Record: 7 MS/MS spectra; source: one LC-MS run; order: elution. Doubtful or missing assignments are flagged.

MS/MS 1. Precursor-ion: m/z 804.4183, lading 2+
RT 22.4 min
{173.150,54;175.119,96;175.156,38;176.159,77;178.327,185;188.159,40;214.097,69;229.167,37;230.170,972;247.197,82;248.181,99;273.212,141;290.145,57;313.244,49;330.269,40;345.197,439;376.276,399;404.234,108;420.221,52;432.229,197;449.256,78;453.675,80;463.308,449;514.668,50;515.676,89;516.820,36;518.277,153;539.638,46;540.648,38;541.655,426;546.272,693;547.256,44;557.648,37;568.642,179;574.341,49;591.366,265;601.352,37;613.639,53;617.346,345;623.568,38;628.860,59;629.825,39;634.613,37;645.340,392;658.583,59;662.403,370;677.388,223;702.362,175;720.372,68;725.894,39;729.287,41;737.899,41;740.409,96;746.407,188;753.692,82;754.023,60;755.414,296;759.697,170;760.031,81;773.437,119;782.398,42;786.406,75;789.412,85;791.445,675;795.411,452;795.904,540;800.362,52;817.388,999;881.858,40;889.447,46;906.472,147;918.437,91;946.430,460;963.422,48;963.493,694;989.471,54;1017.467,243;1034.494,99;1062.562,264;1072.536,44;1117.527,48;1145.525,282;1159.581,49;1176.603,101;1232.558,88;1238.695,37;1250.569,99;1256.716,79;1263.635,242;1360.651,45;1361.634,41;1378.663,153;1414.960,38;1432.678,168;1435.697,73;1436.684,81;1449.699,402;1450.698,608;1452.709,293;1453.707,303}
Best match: (tmt)-DSNVGDEAQSK(tmt) [likely]
Identified fragments: 230.17 -> intact tag; 345.20 -> b1; 376.28 -> y1; 404.23 -> a2; 432.23 -> b2; 463.31 -> y2; 518.28 -> a3; 546.27 -> b3; 574.34 -> y3-NH3; 591.37 -> y3; 617.35 -> a4; 645.34 -> b4; 662.40 -> y4; 702.36 -> b5; 773.44 -> y5-H2O; 791.45 -> y5; 795.41 -> p-H2O++; 795.90 -> p-NH3++; 800.36 -> b6-NH3; 817.39 -> b6; 889.45 -> y6-NH3; 906.47 -> y6; 918.44 -> a7; 946.43 -> b7; 963.49 -> y7; 989.47 -> a8; 1017.47 -> b8; 1062.56 -> y8; 1117.53 -> a9; 1145.53 -> b9; 1159.58 -> y9-NH3; 1176.60 -> y9; 1232.56 -> b10; 1263.64 -> y10

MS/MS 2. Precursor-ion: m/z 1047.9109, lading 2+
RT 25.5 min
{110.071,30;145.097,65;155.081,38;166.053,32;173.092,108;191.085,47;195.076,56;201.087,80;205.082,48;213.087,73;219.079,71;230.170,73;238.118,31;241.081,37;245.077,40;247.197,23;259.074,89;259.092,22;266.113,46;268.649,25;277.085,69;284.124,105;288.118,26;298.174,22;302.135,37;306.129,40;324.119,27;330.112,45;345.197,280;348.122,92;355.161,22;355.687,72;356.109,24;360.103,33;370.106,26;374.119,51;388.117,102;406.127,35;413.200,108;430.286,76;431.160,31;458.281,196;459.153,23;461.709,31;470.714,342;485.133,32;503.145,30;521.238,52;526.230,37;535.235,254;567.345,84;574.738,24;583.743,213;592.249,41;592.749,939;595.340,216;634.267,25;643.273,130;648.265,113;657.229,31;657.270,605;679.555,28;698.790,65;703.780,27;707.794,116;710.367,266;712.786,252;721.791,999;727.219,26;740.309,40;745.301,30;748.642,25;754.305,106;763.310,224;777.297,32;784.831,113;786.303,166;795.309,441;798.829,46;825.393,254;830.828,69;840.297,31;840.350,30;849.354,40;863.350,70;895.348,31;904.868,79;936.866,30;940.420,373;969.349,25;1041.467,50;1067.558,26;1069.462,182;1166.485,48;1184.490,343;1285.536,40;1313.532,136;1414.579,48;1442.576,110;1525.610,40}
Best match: (tmt)-DLHDDDEDEEM(ox)AETAD [confident]
Intensity explained: 74%
Residues whose order the peaks leave open: A15-D16
Identified fragments: 110.07 -> immonium H; 145.10 -> internal TA-CO; 155.08 -> internal TA-H2O; 173.09 -> internal TA; 191.09 -> internal M(ox)A-CO; 201.09 -> internal AE; 205.08 -> y2; 219.08 -> internal M(ox)A; 230.17 -> intact tag; 241.08 -> internal EE-H2O; 245.08 -> internal DE; 259.07 -> internal EM(ox)-H2O; 259.09 -> internal EE; 277.09 -> internal EM(ox); 284.12 -> internal AET-H2O; 288.12 -> y3-H2O; 302.14 -> internal AET; 306.13 -> y3; 330.11 -> internal EM(ox)A-H2O; 345.20 -> b1; 348.12 -> internal EM(ox)A; 356.11 -> internal EDE-H2O; 360.10 -> internal DDE; 374.12 -> internal EDE; 388.12 -> internal EEM(ox)-H2O; 406.13 -> internal EEM(ox); 430.29 -> a2; 458.28 -> b2; 567.35 -> a3; 583.74 -> b8-H2O++; 592.75 -> b8++; 595.34 -> b3; 648.27 -> b9-H2O++; 657.27 -> b9++; 710.37 -> b4; 712.79 -> b10-H2O++; 721.79 -> b10++; 786.30 -> b11-H2O++; 795.31 -> b11++; 825.39 -> b5; 830.83 -> b12++; 895.35 -> b13++; 936.87 -> b14-H2O++; 940.42 -> b6; 1041.47 -> a7; 1069.46 -> b7; 1166.49 -> b8-H2O; 1184.49 -> b8; 1285.54 -> a9; 1313.53 -> b9; 1414.58 -> a10; 1442.58 -> b10; 1525.61 -> b11-CH4SO

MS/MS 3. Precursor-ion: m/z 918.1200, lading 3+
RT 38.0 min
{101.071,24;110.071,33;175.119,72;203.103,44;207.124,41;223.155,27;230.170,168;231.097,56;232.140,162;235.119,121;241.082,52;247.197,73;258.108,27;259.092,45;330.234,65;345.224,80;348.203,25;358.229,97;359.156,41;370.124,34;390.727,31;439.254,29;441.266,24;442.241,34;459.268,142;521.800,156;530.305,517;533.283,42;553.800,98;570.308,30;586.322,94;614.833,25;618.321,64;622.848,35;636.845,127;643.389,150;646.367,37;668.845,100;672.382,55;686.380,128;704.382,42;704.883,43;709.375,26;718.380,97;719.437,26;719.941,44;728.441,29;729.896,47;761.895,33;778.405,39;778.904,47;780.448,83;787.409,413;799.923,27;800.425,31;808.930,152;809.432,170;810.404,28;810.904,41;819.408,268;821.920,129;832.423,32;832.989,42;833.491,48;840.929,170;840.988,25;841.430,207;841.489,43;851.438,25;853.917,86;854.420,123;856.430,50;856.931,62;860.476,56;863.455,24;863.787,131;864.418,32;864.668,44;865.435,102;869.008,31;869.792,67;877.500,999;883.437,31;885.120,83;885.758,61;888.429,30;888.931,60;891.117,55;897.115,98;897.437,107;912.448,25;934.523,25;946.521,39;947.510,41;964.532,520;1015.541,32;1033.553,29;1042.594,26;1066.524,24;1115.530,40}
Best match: (tmt)-QM(ox)EK(tmt)DETVSDC(mmts)SPHIANIGR as its M+2 isotope [confident]
Intensity explained: 52%
Taxon: Mus musculus
Residues whose order the peaks leave open: M2-D5
Identified fragments: 101.07 -> immonium Q; 110.07 -> immonium H; 175.12 -> y1; 203.10 -> internal ET-CO; 207.12 -> internal PH-CO; 230.17 -> intact tag; 231.10 -> internal ET; 232.14 -> y2; 235.12 -> internal PH; 330.23 -> a1; 345.22 -> y3; 348.20 -> internal PHI; 358.23 -> b1; 390.73 -> y7++; 439.25 -> y8++; 441.27 -> b2-CH4SO; 442.24 -> y4-NH3; 459.27 -> y4; 530.31 -> y5; 533.28 -> internal PHIAN; 553.80 -> b5++; 570.31 -> b3-CH4SO; 618.32 -> b6++; 643.39 -> y6; 646.37 -> internal PHIANI; 668.85 -> b7++; 709.38 -> b8-H2O++; 718.38 -> b8++; 761.90 -> b9++; 780.45 -> y7; 810.40 -> b10-H2O++; 810.90 -> b10-H2O++ isotope; 819.41 -> b10++; 860.48 -> y8-NH3; 877.50 -> y8; 946.52 -> y9-H2O; 947.51 -> y9-NH3; 964.53 -> y9; 1042.59 -> b5-CH4SO

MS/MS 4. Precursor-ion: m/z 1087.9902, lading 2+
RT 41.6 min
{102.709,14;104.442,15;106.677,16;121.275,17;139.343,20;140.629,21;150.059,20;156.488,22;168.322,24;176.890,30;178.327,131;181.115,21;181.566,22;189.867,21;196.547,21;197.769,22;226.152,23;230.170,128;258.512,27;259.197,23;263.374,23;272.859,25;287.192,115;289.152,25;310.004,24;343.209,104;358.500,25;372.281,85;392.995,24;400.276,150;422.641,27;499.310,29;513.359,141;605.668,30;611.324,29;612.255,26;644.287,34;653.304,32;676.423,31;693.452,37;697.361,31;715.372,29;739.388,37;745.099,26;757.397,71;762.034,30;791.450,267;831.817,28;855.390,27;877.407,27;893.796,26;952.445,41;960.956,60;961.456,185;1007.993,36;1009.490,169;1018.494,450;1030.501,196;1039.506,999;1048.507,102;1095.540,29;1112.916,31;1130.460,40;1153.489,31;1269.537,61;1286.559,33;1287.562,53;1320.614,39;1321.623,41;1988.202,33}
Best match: (tmt)-GLLYDS(ph)SEEDEERPAR [likely] / (tmt)-GLLYDSS(ph)EEDEERPAR [unlikely]
Taxon: Mus musculus
Identified fragments, taking the likeliest candidate: 230.17 -> intact tag; 259.20 -> a1; 287.19 -> b1; 343.21 -> y3; 372.28 -> a2; 400.28 -> b2; 499.31 -> y4; 513.36 -> b3; 611.32 -> y5-NH3; 676.42 -> b4; 739.39 -> y6-H2O; 757.40 -> y6; 791.45 -> b5; 831.82 -> y13++; 855.39 -> y7-NH3; 1286.56 -> y11-H3PO4; 1320.61 -> b10-H3PO4; 1321.62 -> b10-H3PO4 isotope

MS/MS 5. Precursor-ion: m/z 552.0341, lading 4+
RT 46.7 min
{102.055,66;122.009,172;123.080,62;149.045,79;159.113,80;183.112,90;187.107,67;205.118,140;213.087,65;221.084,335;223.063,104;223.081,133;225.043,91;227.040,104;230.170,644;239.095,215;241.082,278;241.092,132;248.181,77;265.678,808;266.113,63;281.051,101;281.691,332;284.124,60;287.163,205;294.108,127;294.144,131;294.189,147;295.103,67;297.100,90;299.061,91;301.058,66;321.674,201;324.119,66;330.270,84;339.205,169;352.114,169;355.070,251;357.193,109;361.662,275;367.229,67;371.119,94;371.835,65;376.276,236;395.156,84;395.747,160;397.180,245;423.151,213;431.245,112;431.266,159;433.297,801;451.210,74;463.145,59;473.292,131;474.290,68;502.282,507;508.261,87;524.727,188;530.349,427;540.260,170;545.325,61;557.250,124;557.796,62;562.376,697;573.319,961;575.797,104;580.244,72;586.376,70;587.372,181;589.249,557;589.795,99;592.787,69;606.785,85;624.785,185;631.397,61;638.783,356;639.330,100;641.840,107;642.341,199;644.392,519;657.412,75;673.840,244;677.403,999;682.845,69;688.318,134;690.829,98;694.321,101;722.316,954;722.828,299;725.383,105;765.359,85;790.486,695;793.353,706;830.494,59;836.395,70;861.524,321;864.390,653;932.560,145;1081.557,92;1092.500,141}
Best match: (tmt)-S(ph)RGSFGM(ox)Q(deam)VVSVGGPGK(tmt) [likely]
Identified fragments: 230.17 -> intact tag; 265.68 -> y3++; 294.19 -> y4++; 376.28 -> y1; 433.30 -> y2; 451.21 -> b6++; 524.73 -> b7++; 530.35 -> y3; 540.26 -> b8-H3PO4++; 580.24 -> b8-H2O++; 587.37 -> y4; 589.25 -> b8++; 589.80 -> b9-H3PO4++; 638.78 -> b9++; 639.33 -> b10-H3PO4++; 644.39 -> y5; 682.85 -> b11-H3PO4++; 688.32 -> b10++; 722.83 -> b11-H2O++; 830.49 -> y7

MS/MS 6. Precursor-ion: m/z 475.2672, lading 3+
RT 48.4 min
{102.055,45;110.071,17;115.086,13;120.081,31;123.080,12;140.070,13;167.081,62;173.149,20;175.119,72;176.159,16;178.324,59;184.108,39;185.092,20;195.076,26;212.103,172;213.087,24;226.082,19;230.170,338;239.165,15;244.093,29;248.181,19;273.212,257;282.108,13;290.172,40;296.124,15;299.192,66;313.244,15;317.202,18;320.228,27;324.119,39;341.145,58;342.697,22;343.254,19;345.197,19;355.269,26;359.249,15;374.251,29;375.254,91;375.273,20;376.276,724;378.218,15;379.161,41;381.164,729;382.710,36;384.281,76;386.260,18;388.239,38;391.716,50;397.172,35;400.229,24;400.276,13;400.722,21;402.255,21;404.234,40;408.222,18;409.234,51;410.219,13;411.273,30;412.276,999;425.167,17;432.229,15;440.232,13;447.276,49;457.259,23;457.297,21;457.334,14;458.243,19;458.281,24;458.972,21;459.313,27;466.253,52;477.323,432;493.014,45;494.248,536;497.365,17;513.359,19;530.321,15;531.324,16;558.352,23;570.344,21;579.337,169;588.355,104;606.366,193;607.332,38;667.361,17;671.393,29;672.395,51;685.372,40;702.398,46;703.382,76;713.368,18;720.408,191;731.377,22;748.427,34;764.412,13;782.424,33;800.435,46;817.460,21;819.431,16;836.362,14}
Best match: (tmt)-C(triox)IIPNETK(tmt) [possible] / (tmt)-C(triox)LIPNETK(tmt) [possible]
Identified fragments, taking the likeliest candidate: 102.06 -> immonium E; 184.11 -> internal PN-CO; 212.10 -> internal PN; 226.08 -> internal NE-H2O; 230.17 -> intact tag; 239.17 -> y2++; 244.09 -> internal NE; 341.15 -> internal PNE; 359.25 -> y1-NH3; 376.28 -> y1; 381.16 -> b1; 400.23 -> y5-H2O++; 400.72 -> y5-NH3++; 409.23 -> y5++; 457.26 -> y6-NH3++; 459.31 -> y2-H2O; 466.25 -> a2; 477.32 -> y2; 494.25 -> b2; 579.34 -> a3; 588.36 -> y3-H2O; 606.37 -> y3; 607.33 -> b3; 702.40 -> y4-H2O; 703.38 -> y4-NH3; 720.41 -> y4; 800.44 -> y5-NH3; 817.46 -> y5

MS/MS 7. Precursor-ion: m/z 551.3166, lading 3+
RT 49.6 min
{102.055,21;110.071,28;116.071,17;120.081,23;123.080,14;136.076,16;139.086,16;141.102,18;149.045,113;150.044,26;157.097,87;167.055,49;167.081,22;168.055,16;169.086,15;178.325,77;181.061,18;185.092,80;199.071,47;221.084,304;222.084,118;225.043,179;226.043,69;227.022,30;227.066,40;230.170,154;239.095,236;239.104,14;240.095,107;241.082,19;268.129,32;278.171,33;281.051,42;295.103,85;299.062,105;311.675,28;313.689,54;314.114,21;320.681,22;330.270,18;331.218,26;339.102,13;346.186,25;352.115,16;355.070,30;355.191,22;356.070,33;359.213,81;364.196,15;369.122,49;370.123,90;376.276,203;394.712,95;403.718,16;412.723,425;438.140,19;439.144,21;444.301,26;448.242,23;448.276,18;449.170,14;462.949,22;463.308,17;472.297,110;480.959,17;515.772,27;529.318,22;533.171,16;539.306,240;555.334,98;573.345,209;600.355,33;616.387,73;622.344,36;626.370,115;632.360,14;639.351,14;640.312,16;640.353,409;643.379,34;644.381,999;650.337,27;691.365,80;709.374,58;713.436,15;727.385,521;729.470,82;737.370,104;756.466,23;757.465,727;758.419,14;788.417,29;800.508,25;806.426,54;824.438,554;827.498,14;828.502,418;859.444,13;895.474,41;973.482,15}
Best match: (tmt)-EITALAPSTM(diox)K(tmt) [probable]
Intensity explained: 67%
Residues whose order the peaks leave open: none
Identified fragments: 102.06 -> immonium E; 157.10 -> internal PS-CO; 167.08 -> internal PS-H2O; 185.09 -> internal PS; 230.17 -> intact tag; 311.68 -> y3-H2O++; 320.68 -> y3++; 331.22 -> a1; 352.12 -> internal STM(diox); 355.19 -> y4-H2O++; 359.21 -> b1; 364.20 -> y4++; 376.28 -> y1; 403.72 -> y5-H2O++; 412.72 -> y5++; 444.30 -> a2; 448.24 -> y6++; 449.17 -> internal PSTM(diox); 472.30 -> b2; 539.31 -> y2; 555.33 -> b3-H2O; 573.35 -> b3; 616.39 -> a4; 622.34 -> y3-H2O; 626.37 -> b4-H2O; 640.35 -> y3; 644.38 -> b4; 709.37 -> y4-H2O; 727.39 -> y4; 729.47 -> a5; 757.47 -> b5; 800.51 -> a6; 806.43 -> y5-H2O; 824.44 -> y5; 828.50 -> b6; 895.47 -> y6

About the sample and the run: The sample originates from Mus musculus. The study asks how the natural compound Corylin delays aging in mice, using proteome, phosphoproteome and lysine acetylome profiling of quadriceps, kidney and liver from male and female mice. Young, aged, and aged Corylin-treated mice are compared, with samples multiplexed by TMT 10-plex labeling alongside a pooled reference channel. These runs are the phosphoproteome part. Proteins were cut into peptides with trypsin. Source instrument: Orbitrap Fusion Lumos.